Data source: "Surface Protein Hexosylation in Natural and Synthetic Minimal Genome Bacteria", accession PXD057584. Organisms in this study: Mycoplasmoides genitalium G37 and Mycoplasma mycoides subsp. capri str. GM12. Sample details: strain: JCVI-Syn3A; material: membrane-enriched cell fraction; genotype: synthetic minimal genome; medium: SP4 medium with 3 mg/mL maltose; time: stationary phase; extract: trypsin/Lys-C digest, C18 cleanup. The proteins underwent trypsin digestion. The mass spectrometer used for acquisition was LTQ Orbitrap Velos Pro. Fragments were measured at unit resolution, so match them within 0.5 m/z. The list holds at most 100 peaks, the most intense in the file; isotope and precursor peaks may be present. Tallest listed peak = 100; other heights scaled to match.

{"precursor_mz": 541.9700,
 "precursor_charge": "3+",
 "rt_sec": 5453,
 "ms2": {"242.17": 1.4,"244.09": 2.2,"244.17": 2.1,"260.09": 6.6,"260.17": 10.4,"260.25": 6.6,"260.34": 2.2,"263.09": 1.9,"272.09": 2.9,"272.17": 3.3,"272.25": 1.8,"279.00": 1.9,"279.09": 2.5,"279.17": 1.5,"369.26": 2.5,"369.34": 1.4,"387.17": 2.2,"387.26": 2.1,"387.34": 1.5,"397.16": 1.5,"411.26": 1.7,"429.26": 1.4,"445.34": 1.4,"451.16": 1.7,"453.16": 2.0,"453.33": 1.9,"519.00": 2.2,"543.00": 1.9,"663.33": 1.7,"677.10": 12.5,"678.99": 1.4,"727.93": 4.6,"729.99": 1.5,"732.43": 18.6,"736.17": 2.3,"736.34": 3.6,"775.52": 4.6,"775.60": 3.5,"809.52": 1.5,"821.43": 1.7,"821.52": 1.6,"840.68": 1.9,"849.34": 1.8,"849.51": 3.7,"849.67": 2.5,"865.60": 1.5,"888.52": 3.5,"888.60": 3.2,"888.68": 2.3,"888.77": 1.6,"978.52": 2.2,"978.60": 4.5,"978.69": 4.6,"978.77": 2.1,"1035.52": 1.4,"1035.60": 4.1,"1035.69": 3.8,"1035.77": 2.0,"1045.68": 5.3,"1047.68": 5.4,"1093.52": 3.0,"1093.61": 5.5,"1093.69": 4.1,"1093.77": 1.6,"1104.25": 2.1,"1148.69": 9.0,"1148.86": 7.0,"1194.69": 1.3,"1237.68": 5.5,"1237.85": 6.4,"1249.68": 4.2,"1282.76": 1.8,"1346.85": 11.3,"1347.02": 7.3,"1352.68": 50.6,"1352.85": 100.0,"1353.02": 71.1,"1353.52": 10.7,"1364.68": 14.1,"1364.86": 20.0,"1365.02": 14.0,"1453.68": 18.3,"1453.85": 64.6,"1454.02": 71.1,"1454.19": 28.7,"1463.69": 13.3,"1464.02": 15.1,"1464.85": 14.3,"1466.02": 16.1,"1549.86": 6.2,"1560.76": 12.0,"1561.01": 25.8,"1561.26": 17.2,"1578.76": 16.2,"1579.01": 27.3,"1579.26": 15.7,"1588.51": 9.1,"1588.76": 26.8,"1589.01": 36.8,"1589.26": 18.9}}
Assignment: [Carbamidomethyl]-ITDVLHLEGLTDIK (0.85) or something unlisted (0.15)
Calculated mass: 1622.8879 Da; Precursor error: +0.1 ppm; Bonds covered: 10 of 13; Source protein: Guanylate kinase (gmk, Q6MU25); Position in protein: 178-191; Precursor neutral mass: 1622.888 Da
Ions assigned:
m/z 1352.85: y12
m/z 1454.02: y13
m/z 1364.86: b12
m/z 677.10: y12++
m/z 1346.85: b12-H2O
m/z 260.17: y2
m/z 1148.69: b10
m/z 1237.85: y11
m/z 775.52: y7
m/z 978.69: b8
m/z 1249.68: b11
m/z 1035.60: b9
m/z 849.51: b7
m/z 736.34: b6
m/z 888.52: y8
m/z 272.17: b2
m/z 387.17: b3